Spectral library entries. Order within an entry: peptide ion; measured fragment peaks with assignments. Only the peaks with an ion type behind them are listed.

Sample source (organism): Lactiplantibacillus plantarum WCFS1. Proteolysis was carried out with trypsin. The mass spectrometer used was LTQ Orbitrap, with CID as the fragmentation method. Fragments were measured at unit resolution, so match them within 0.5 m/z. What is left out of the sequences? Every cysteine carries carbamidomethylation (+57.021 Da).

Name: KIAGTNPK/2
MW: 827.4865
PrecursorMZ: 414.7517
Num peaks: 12
129.09 29 y1-H2O
225.26 4 b2-NH3
242.19 4 b2
244.32 6 y2
516.23 10 y5
517.22 1 y5 isotope
568.21 6 b6-NH3
585.11 4 b6
587.25 100 y6
588.34 13 y6 isotope
700.40 79 y7
701.41 10 y7 isotope
Est. probability: 0.99

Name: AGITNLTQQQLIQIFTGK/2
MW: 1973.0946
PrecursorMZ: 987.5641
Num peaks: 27
452.32 53 y4
542.28 10 a6
553.26 24 b6-NH3
565.27 25 y5
570.39 16 b6
693.40 100 y6
806.51 68 y7
919.30 37 y8
920.34 20 y8 isotope
927.29 26 b9
1038.40 12 b10-NH3
1047.45 38 y9
1055.62 13 b10
1168.72 23 b11
1175.65 29 y10
1281.42 64 b12
1286.72 19 y11-NH3
1303.61 20 y11
1404.75 74 y12
1409.52 42 b13
1504.87 18 b14-H2O
1505.72 30 b14-NH3
1517.75 14 y13
1522.73 59 b14
1651.87 18 b15-H2O
1669.58 34 b15
1670.48 16 b15 isotope
Est. probability: 0.99

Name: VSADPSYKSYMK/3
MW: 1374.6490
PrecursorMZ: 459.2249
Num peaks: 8
147.02 4 y1
373.16 35 b4
441.37 25 y3
502.20 67 y8++
510.37 17 y4-H2O
550.07 12 b10++
595.31 97 y10++
638.84 100 y11++
Est. probability: 0.98